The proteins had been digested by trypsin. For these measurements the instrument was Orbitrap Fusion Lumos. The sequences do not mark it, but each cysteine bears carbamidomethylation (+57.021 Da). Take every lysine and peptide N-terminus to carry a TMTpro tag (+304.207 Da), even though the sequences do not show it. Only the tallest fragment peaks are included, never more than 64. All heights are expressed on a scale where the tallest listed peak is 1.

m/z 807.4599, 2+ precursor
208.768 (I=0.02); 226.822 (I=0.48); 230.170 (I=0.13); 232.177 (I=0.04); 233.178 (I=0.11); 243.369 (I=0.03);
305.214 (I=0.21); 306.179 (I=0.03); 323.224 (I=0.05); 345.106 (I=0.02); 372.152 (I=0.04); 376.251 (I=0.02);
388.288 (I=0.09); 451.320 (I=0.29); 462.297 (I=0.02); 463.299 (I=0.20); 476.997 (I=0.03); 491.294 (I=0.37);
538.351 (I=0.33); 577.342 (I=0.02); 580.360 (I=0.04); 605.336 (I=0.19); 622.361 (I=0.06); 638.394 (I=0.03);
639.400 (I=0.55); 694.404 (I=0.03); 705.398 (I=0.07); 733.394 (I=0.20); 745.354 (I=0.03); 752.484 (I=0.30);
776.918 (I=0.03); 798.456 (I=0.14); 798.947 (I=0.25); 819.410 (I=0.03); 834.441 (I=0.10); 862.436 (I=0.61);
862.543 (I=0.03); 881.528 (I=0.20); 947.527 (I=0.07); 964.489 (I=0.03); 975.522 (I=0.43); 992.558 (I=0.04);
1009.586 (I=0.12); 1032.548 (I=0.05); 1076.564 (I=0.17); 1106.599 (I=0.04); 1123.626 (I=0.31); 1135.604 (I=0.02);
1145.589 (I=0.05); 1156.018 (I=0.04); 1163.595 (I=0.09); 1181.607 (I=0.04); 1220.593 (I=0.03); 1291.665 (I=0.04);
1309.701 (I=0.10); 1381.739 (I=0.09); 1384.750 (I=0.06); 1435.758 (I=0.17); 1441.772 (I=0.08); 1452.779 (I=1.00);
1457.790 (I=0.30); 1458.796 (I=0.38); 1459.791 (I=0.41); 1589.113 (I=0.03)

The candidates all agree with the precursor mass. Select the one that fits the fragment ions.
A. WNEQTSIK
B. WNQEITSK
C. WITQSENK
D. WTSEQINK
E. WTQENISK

WNQEITSK, labeled B.

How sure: 99%
Peak annotations:
451.320	y1
538.351	y2
639.400	y3
752.484	y4
881.528	y5
1009.586	y6
1123.626	y7
491.294	b1
605.336	b2
733.394	b3
862.436	b4
975.522	b5
1076.564	b6
1163.595	b7
992.558	y6-NH3
1106.599	y7-NH3
1145.589	b7-H2O
463.299	a1
577.342	a2
705.398	a3
834.441	a4
947.527	a5
1135.604	a7
798.456	p-H2O++
798.947	p-NH3++
372.152	internal NQE
305.214	tag ion